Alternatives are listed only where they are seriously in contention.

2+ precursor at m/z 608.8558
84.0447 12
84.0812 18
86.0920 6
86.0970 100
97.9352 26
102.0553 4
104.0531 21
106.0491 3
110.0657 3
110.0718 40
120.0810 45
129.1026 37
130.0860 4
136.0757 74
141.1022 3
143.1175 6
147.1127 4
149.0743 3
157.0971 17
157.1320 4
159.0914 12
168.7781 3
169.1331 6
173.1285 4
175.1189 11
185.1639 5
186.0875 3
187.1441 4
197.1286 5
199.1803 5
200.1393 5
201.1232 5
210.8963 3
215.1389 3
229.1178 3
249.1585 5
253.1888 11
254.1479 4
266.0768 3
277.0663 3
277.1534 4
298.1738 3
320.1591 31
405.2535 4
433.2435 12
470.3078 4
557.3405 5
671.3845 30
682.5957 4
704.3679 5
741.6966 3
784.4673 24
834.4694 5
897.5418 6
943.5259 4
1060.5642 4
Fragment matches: 175.1189 y1 +R, 470.3078 y4 +PVV, 557.3405 y5 +S, 671.3845 y6 +N, 784.4673 y7 +I, 157.0971 b1 +[+43.0058]-L, 320.1591 b2 +Y, 433.2435 b3 +L, 943.5259 b8, 129.1026 a1, 405.2535 a3, 169.1331 int PV-CO, 197.1286 int PV, 249.1585 int YL-CO, 277.1534 int YL, 86.0970 Imm-L/I, 136.0757 Imm-Y
Shortlist:
1. [+43.0058]-LYLINSPVVR (90%)
Modifications: carbamylation on the N-terminus
Elemental formula: C56H93N15O15
Calculated monoisotopic mass: 1215.6976 Da
Precursor error: -0.4 ppm
Intensity explained: 55%
Bonds covered: 8 of 9
Measured neutral mass: 1215.697 Da
Stretches of unproven order: P7-V8

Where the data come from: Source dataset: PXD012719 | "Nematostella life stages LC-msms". The analysed material came from Nematostella vectensis. The proteins were cleaved with trypsin. Measured on Q Exactive (HCD).